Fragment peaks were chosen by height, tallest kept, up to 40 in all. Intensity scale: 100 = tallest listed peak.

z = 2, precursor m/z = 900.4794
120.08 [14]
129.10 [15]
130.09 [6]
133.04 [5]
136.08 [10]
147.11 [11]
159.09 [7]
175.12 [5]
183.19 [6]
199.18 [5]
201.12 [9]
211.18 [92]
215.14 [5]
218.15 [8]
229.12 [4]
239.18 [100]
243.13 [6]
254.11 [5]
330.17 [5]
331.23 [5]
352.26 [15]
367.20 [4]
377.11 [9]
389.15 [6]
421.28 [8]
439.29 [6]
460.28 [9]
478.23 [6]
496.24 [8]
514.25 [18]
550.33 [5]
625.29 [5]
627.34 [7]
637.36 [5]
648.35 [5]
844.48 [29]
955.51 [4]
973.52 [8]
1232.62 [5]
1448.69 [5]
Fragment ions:
y1-H2O+	129.10
y1-NH3+	130.09
Imm-C(cam)	133.04
y1+	147.11
y2-NH3+	201.12
a2+	211.18
IE-CO internal	215.14
y2+	218.15
VE internal	229.12
b2+	239.18
IE internal	243.13
ISE internal	330.17
y3+	331.23
b3+	352.26
SEC[Carbamidomethyl] internal	377.11
EC[Carbamidomethyl]V internal	389.15
b4-H2O+	421.28
b4+	439.29
y4+	460.28
PSSIE internal	514.25
b5-H2O+	550.33
PSSIEI internal	627.34
y8+	844.48
y9-H2O+	955.51
y9+	973.52
y11+	1232.62
y13+	1448.69
Possible peptides:
- [Delta:H(2)C(2)]-VLISEC[Carbamidomethyl]VEPSSIEIAK, 0.85
Modifications: an acetaldehyde adduct on the N-terminus and carbamidomethylation on C6 | Error: +3.1 ppm | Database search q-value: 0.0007 | Protein: Glycine cleavage system P protein, subunit 1 (gcvP1, Q73M84) | Taxon: Treponema denticola | Residues whose order the peaks leave open: V1-L2, C6-V7, P9-I12

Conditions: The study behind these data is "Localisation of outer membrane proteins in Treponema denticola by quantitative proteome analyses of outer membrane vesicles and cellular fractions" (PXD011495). Species of origin: Treponema denticola ATCC 35405. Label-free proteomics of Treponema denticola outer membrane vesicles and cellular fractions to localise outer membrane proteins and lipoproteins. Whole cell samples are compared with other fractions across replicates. Sample conditions: strain: ATCC 35405. Proteolysis: trypsin. Instrument: Q Exactive (fragmentation by HCD).